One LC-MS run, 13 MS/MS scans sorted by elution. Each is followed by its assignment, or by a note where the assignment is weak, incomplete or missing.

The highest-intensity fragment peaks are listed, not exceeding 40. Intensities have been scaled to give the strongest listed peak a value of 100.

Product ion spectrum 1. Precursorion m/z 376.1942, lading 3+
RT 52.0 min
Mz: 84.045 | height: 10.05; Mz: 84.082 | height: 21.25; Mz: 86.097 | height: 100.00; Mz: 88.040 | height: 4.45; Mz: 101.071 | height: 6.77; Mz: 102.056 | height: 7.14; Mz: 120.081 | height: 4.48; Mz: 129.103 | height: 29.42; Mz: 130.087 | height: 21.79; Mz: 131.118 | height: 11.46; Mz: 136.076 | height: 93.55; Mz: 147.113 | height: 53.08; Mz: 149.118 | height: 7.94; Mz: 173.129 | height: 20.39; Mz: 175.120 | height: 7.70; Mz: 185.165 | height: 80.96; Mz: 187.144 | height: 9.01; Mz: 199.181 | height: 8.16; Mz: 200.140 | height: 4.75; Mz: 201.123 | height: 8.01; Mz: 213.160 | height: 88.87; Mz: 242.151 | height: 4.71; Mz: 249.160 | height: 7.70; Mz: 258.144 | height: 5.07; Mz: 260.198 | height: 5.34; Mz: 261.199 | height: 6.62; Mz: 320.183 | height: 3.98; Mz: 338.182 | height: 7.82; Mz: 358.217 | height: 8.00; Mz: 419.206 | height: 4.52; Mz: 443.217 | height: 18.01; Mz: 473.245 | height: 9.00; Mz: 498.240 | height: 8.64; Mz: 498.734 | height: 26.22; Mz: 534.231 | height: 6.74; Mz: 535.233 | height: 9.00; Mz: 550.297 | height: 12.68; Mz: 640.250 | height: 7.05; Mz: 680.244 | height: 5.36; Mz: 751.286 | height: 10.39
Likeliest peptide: LQMDH(cam)QAVK [30%] or LQM(cam)DHQAVK [5%] or none of these [65%]
The doubt is over which residue is modified.
Explained peaks for the first candidate: y1 147.113, y5++ 320.183, y7++ 443.217, b2 242.151, y1-H2O 129.103, y1-NH3 130.087, y8-H2O++ 498.240, y8-NH3++ 498.734, immonium Q-NH3 84.045, immonium K-NH3 84.082, immonium L/I 86.097, immonium D 88.040, immonium Q 101.071

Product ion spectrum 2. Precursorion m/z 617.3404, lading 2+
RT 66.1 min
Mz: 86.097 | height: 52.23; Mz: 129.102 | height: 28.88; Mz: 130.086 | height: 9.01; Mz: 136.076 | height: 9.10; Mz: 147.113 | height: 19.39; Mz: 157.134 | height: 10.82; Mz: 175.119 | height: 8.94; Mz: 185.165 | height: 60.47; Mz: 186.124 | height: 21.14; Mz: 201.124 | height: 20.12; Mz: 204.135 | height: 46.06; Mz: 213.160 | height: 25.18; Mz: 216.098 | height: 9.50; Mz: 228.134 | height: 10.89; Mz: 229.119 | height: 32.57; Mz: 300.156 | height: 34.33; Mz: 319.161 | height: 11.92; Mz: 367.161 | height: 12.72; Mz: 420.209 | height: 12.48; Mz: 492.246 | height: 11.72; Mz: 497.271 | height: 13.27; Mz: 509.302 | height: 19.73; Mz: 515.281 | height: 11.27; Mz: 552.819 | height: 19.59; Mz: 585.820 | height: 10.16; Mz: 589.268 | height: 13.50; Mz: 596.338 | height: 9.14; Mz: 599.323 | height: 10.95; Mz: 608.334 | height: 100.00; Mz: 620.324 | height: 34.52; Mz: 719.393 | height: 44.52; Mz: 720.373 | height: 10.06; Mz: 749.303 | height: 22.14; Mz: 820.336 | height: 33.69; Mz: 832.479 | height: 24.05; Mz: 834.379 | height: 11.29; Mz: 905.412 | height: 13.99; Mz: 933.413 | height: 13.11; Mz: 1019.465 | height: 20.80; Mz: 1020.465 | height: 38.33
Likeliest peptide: ESK(cam)LVSLTDGK [75%] or none of these [25%]
Explained peaks: y1 147.113, y2 204.135, y3 319.161, y4 420.209, y6 620.324, y7 719.393, y8 832.479, y9++ 509.302, y10++ 552.819, b4 515.281, y1-H2O 129.102, y1-NH3 130.086, y2-H2O 186.124, b4-H2O 497.271, b5-H2O 596.338, precursor-H2O++ 608.334, int LV-CO 185.165, int SL 201.124, int LV 213.160, immonium L/I 86.097

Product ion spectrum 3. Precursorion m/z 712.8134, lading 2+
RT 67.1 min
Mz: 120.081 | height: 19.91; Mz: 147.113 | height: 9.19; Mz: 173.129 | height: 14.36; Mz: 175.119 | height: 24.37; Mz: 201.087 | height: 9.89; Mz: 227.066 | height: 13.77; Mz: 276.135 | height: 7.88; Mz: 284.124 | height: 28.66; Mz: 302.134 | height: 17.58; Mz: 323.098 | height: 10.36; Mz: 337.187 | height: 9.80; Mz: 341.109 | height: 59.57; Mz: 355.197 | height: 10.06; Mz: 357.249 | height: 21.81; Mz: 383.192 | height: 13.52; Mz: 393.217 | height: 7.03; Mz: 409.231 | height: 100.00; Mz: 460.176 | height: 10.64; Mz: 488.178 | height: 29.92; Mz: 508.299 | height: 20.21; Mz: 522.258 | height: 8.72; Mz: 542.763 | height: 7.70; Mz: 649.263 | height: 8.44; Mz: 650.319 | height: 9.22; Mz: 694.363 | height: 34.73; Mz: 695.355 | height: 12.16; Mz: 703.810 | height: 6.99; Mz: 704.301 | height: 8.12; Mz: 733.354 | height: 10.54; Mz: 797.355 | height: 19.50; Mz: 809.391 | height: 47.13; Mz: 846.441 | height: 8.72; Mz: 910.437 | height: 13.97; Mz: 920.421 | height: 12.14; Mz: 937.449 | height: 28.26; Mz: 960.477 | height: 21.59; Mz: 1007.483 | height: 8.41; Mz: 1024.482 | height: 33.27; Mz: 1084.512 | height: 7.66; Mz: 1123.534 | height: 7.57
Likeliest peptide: EN(-nh3)NFQDGEVPHR [60%] or ENN(-nh3)FQDGEVPHR [15%] or none of these [25%]
The doubt is over which residue is modified.
Explained peaks for the first candidate: y1 175.119, y3 409.231, y4 508.299, y6 694.363, y7 809.391, y8 937.449, y9 1084.512, y9++ 542.763, b2 227.066, b3 341.109, b4 488.178, y8-NH3 920.421, b3-H2O 323.098, precursor-H2O++ 703.810, precursor-NH3++ 704.301, int FQ 276.135, int GEVP 383.192, immonium F 120.081

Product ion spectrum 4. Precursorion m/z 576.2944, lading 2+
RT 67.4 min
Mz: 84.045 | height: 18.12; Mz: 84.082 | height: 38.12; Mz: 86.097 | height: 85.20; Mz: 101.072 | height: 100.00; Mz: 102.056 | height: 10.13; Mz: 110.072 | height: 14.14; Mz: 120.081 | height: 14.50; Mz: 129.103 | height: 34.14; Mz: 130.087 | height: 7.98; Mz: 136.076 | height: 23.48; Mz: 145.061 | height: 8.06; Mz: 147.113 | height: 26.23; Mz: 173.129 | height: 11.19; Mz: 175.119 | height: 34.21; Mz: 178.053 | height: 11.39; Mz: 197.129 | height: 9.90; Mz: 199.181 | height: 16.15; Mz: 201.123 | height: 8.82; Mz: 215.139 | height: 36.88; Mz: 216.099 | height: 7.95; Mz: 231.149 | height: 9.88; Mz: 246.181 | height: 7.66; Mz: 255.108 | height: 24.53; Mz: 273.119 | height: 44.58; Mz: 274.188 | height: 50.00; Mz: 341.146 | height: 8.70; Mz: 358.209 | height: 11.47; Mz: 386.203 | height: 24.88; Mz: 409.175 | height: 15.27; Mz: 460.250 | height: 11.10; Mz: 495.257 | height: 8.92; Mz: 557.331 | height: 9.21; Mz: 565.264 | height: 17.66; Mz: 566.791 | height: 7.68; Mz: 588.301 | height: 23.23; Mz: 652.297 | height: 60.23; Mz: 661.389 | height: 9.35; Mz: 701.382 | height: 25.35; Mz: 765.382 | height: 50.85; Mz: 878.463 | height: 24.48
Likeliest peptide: GSQILSGVM(ox)DK at M+1 [99%]
Molecular formula: C47H83N13O18S | Monoisotopic mass: 1149.5700 Da | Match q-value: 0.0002 | Protein match: DNA-directed RNA polymerase III subunit RPC1 (RPO31, P04051) | Order taken from the database: G1-S2, G7-V8, M9-D10
Explained peaks: y1 147.113, y3 409.175, y5 565.264, y6 652.297, y7 765.382, y8 878.463, b2 145.061, b3 273.119, b4 386.203, y1-H2O 129.103, y1-NH3 130.087, y6-CH4SO 588.301, y7-CH4SO 701.382, y9-NH3++ 495.257, b3-H2O 255.108, a4 358.209, precursor-H2O++ 566.791, int LS-CO 173.129, int LS 201.123, int SQ 216.099, immonium Q-NH3 84.045, immonium K-NH3 84.082, immonium L/I 86.097, immonium Q 101.072

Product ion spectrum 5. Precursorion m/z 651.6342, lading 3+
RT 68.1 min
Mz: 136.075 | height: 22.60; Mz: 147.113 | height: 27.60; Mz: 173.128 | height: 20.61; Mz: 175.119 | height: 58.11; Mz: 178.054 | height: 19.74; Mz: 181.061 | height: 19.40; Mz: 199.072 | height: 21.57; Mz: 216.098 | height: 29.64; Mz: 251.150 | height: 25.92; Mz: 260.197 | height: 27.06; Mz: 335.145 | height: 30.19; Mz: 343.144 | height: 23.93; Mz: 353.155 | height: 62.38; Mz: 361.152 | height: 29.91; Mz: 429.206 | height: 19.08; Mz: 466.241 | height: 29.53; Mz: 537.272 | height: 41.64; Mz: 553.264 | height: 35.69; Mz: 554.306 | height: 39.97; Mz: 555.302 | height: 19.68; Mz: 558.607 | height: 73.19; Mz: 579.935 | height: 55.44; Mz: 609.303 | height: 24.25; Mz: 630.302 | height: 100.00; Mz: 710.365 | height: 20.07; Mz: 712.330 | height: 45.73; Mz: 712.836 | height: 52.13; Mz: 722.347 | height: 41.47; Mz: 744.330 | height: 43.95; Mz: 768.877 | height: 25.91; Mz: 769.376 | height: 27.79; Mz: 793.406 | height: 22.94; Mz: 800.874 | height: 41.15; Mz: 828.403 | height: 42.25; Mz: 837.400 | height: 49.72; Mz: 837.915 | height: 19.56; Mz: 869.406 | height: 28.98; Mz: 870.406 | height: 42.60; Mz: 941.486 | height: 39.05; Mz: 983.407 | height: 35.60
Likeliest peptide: SQHLSGDEEIM(ox)M(diox)MLKR [45%] or SQHLSGDEEIM(ox)MM(diox)LKR [40%] or none of these [15%]
The doubt is over which residue is modified.
Protein match: m7GpppN-mRNA hydrolase (DCP2, P53550)
Explained peaks for the first candidate: y1 175.119, y5 710.365, y6++ 429.206, y12++ 744.330, y13++ 800.874, y14++ 869.406, y14+++ 579.935, b2 216.098, b3 353.155, b4 466.241, b9 983.407, y6-CH4SO 793.406, y12-CH4SO++ 712.330, y13-CH4SO++ 768.877, y14-CH4SO++ 837.400, b2-NH3 199.072, b3-H2O 335.145, precursor-CH4SO+++ 630.302, y12-CH4SO++ isotope 712.836, y13-CH4SO++ isotope 769.376

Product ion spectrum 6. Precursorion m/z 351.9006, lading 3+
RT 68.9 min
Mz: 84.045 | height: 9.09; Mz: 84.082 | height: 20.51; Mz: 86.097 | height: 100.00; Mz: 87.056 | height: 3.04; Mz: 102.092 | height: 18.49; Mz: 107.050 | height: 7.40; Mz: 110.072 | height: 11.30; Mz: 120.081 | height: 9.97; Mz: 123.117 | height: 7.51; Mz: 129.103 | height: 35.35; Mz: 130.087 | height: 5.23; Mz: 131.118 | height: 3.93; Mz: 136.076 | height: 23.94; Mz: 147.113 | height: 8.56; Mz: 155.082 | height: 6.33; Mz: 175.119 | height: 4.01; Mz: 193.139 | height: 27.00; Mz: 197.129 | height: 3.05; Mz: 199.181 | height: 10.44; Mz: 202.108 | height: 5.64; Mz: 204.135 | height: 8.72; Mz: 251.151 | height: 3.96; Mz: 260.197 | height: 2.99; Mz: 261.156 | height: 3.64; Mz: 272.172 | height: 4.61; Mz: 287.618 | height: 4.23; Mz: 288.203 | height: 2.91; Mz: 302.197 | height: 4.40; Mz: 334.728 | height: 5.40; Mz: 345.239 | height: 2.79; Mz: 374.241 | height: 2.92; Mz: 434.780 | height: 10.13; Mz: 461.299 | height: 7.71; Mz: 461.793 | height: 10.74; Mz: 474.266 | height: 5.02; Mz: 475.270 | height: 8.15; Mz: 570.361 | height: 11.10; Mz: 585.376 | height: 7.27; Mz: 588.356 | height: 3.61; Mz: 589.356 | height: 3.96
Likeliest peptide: IQLKPVLNK at M+1 [65%] or none of these [35%]
Explained peaks: y1 147.113, y2 261.156, y3 374.241, y5 570.361, y1-H2O 129.103, y1-NH3 130.087, y8-NH3++ 461.793, immonium Q-NH3 84.045, immonium K-NH3 84.082, immonium L/I 86.097, immonium N 87.056

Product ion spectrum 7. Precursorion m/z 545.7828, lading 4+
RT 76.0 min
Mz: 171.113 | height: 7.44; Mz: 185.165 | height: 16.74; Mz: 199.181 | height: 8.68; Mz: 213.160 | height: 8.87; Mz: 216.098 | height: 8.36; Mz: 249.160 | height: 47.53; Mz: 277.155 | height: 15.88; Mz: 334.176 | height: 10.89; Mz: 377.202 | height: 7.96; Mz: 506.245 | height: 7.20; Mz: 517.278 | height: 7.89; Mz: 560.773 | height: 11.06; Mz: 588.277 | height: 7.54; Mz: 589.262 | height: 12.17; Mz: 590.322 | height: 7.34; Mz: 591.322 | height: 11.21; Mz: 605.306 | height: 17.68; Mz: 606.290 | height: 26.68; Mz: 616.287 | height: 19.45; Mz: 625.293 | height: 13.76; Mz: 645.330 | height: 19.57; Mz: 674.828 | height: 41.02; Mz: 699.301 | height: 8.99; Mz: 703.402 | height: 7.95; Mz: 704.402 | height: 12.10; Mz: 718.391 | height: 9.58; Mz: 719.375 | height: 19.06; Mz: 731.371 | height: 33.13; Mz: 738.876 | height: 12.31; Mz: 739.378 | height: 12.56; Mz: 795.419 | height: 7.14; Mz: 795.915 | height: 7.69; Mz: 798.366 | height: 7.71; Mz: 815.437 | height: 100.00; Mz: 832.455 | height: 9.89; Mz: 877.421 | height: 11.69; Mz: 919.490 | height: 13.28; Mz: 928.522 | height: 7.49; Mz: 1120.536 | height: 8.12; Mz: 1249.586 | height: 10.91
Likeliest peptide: KYQN(deam)AIIVEDKEELETEK [60%] or KYQ(deam)NAIIVEDKEELETEK [25%] or none of these [15%]
The doubt is over which residue is modified.
Protein match: 5'-3' exoribonuclease 1 (XRN1, P22147)
Explained peaks for the first candidate: y3 377.202, y4 506.245, y7 877.421, y9 1120.536, y9++ 560.773, y10 1249.586, y10++ 625.293, y11++ 674.828, y12++ 731.371, b5 606.290, b6 719.375, b7 832.455, y10-H2O++ 616.287, b5-H2O 588.277, b5-NH3 589.262, b7-NH3 815.437, int IV-CO 185.165, int IV 213.160

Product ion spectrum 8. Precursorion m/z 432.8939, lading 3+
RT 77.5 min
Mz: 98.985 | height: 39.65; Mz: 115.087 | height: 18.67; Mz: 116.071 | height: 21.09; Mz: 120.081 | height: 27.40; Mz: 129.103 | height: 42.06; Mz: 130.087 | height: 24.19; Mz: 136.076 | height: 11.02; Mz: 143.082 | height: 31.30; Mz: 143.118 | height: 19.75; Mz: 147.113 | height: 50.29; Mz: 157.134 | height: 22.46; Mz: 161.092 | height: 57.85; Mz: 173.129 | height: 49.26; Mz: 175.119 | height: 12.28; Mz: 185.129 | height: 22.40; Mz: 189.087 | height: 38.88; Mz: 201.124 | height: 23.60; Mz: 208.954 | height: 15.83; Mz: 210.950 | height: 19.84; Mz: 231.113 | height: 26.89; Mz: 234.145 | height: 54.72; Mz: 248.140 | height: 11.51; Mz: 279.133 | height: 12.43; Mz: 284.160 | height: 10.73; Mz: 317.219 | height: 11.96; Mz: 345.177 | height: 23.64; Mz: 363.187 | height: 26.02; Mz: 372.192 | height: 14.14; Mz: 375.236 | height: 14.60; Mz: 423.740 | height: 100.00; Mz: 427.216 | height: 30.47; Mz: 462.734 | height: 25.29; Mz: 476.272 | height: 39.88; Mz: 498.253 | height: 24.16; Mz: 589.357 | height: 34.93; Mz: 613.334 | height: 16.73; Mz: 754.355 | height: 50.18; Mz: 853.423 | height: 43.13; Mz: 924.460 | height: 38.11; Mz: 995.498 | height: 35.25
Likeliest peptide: TSIAAVED(-h2o)HIMK [70%] or TSIAAVE(-h2o)DHIMK [15%] or none of these [15%]
The doubt is over which residue is modified.
Protein match: 5'-3' exoribonuclease 1 (XRN1, P22147)
Explained peaks for the first candidate: y1 147.113, y6 754.355, y7 853.423, y7++ 427.216, y8 924.460, y8++ 462.734, y9 995.498, y9++ 498.253, b2 189.087, y1-H2O 129.103, y1-NH3 130.087, b3-H2O 284.160, a2 161.092

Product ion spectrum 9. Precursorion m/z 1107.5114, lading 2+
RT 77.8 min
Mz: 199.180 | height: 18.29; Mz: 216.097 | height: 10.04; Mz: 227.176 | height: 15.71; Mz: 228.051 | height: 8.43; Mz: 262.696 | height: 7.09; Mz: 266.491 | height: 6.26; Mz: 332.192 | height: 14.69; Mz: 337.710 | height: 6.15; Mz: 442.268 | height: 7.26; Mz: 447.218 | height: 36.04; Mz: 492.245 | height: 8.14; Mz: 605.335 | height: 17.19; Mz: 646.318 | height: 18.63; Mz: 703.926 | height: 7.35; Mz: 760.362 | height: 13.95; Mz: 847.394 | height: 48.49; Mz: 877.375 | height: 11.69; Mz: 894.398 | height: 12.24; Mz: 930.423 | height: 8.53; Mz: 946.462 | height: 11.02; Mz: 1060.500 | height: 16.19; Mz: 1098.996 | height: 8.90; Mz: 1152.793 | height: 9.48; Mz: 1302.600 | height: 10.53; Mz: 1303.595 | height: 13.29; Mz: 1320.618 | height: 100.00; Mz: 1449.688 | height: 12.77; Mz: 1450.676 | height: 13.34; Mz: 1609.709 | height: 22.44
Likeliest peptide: LITNYC(cam)EPYNVSNAQN(deam)GQK [98%]
Molecular formula: C94H144N26O34S | Monoisotopic mass: 2213.0059 Da | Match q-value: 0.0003 | Protein match: Nucleolar pre-ribosomal-associated protein 2 (URB2, P47108) | Order taken from the database: T3-N4, P8-Y9, A14-Q15, G17-K19
Explained peaks: y3 332.192, y4 447.218, y6 646.318, y7 760.362, y8 847.394, y9 946.462, y10 1060.500, y12 1320.618, y13 1449.688, y14 1609.709, b2 227.176, b4 442.268, b5 605.335, b7 894.398, y12-H2O 1302.600, y12-NH3 1303.595, b7-NH3 877.375, a2 199.180, precursor-NH3++ 1098.996, int TN 216.097, int ITNY 492.245

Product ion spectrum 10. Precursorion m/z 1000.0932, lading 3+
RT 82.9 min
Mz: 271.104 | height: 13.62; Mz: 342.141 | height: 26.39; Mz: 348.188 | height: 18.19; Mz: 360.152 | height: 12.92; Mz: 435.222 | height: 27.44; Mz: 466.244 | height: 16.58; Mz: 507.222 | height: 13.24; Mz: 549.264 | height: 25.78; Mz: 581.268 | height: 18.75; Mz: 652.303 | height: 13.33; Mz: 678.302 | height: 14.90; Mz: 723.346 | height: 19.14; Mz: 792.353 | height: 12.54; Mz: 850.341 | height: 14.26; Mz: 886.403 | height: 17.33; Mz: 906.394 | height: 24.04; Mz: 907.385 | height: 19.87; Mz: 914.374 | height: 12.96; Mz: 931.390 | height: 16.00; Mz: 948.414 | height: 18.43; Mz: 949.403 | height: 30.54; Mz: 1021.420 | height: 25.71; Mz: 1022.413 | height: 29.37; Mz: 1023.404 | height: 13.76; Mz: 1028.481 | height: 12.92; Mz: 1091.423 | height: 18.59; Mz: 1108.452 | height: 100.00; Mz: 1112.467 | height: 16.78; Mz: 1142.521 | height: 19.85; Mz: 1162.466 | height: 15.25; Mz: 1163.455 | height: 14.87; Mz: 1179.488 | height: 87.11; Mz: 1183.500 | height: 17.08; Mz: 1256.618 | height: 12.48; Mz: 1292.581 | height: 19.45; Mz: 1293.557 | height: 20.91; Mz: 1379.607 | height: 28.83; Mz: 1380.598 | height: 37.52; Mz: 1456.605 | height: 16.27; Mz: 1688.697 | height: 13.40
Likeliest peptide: NSSAFNNN(deam)VYATDGYSLASDNNENSSNK [45%] or NSSAFN(deam)NNVYATDGYSLASDNNENSSNK [25%] or NSSAFNN(deam)NVYATDGYSLASDNNENSSNK [25%]
The doubt is over which residue is modified.
Protein match: m7GpppN-mRNA hydrolase (DCP2, P53550)
Explained peaks for the first candidate: y3 348.188, y4 435.222, y5 549.264, y6 678.302, y7 792.353, y8 906.394, y9 1021.420, y10 1108.452, y11 1179.488, y12 1292.581, y13 1379.607, b4 360.152, b5 507.222, b8 850.341, b9 949.403, b10 1112.467, b11 1183.500, b14 1456.605, y10-NH3 1091.423, y11-NH3 1162.466, b3-H2O 271.104, b4-H2O 342.141, b9-H2O 931.390, b16-H2O 1688.697

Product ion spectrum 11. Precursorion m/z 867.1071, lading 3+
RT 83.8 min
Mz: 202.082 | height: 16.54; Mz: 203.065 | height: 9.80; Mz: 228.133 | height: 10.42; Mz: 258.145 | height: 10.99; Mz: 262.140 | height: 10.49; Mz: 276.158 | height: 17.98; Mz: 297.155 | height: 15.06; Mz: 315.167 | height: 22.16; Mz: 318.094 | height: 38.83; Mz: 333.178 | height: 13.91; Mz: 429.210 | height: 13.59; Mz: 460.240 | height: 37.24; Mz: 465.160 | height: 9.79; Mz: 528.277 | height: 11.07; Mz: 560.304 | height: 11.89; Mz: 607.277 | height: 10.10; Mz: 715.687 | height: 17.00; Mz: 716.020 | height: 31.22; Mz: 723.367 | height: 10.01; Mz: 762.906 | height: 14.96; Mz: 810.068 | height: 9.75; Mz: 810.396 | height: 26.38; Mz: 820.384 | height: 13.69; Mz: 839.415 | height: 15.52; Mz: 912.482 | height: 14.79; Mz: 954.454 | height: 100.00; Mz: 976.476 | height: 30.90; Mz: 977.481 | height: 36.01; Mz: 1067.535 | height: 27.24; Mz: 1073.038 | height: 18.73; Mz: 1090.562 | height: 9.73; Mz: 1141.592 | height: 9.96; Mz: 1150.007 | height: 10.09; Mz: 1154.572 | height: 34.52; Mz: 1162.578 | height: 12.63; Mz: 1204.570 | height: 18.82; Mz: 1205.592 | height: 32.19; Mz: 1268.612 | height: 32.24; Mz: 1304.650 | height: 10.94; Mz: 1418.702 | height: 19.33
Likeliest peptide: VAVNLNKEENIEDYKYAITDEK at M+1 [55%] or none of these [45%]
Explained peaks: y2 276.158, y7 839.415, y20+++ 810.068, y2-H2O 258.145, y20-H2O++ 1205.592, y20+++ isotope 810.396

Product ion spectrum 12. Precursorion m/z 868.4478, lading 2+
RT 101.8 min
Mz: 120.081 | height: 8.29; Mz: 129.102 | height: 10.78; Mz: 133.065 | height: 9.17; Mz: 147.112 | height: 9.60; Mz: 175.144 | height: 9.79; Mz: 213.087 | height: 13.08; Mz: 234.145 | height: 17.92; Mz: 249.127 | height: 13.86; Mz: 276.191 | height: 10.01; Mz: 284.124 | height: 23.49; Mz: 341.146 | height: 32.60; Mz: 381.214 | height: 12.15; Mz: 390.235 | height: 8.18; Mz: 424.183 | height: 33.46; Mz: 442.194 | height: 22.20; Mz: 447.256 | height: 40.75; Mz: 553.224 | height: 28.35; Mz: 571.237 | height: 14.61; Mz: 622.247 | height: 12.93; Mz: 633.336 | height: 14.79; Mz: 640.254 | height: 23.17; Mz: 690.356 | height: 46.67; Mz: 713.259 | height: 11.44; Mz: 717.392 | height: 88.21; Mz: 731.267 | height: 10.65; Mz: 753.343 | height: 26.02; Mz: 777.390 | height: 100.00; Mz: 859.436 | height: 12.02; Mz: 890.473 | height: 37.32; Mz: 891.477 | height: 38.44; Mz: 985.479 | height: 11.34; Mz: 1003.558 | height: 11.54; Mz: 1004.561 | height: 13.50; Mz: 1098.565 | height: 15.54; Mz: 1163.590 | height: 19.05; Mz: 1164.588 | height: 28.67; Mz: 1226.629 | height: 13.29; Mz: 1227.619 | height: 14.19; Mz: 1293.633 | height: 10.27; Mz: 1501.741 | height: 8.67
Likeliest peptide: WDIRVDEALQQFSK at M+1 [99%]
Molecular formula: C78H119N21O24 | Monoisotopic mass: 1733.8737 Da | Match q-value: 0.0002 | Protein match: m7GpppN-mRNA hydrolase (DCP2, P53550) | Order taken from the database: W1-D2, I3-R4, V5-A8
Explained peaks: y1 147.112, y2 234.145, y3 381.214, y10 1164.588, y12++ 717.392, b8 985.479, b9 1098.565, b10 1226.629, b12 1501.741, y1-H2O 129.102, precursor-NH3++ 859.436, immonium F 120.081

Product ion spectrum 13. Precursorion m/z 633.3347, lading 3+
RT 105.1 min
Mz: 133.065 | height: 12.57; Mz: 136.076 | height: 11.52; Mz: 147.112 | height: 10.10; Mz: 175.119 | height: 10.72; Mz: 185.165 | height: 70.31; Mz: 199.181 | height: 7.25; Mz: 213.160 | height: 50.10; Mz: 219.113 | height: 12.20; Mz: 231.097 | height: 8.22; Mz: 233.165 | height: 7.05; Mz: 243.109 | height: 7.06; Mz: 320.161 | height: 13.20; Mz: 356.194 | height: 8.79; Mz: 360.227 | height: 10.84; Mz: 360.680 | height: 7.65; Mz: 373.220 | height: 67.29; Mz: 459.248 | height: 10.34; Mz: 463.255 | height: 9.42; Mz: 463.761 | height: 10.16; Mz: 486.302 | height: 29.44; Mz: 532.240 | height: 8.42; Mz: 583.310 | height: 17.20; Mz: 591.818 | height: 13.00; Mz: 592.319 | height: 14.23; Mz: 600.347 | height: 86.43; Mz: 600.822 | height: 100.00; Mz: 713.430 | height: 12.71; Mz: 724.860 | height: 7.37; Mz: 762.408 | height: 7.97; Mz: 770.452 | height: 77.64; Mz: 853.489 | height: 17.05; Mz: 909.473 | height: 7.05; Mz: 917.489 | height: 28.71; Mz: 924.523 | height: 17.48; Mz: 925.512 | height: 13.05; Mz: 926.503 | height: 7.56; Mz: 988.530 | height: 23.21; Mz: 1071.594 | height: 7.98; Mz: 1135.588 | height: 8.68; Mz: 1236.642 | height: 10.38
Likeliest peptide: VLFATETFAM(ox)GLNLPTR at M+1 [99%]
Molecular formula: C86H137N21O25S | Monoisotopic mass: 1895.9815 Da | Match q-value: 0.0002 | Protein match: Antiviral helicase SKI2 (SKI2, P35207) | Order taken from the database: V1-L2, A4-E6, P15-T16
Explained peaks: y1 175.119, y3 373.220, y4 486.302, y5 600.347, y6 713.430, y7 770.452, y8 917.489, y8++ 459.248, y9 988.530, y10 1135.588, y11 1236.642, b2 213.160, b3 360.227, b7 762.408, b8 909.473, y3-NH3 356.194, y8-CH4SO 853.489, y9-CH4SO 924.523, y10-CH4SO 1071.594, y13-H2O++ 724.860, a2 185.165, int FA 219.113, int TE 231.097, int FAT 320.161

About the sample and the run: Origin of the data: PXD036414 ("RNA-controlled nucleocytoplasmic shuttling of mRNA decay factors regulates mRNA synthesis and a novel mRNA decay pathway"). The sample was sourced from Saccharomyces cerevisiae. The study asks how nucleocytoplasmic shuttling of the yeast mRNA decay factor Xrn1, imported by the karyopherin Kap120 through two nuclear localization sequences, controls mRNA synthesis and decay. Proteomics runs profile the interactome of FLAG-tagged Xrn1 purified from yeast. Experimental condition: treatment: anti-FLAG pull-down (bait Xrn1-FLAG); extract: SDS-PAGE in-gel tryptic digest. Proteolytic enzyme: trypsin. Spectra were recorded on Q Exactive using HCD fragmentation.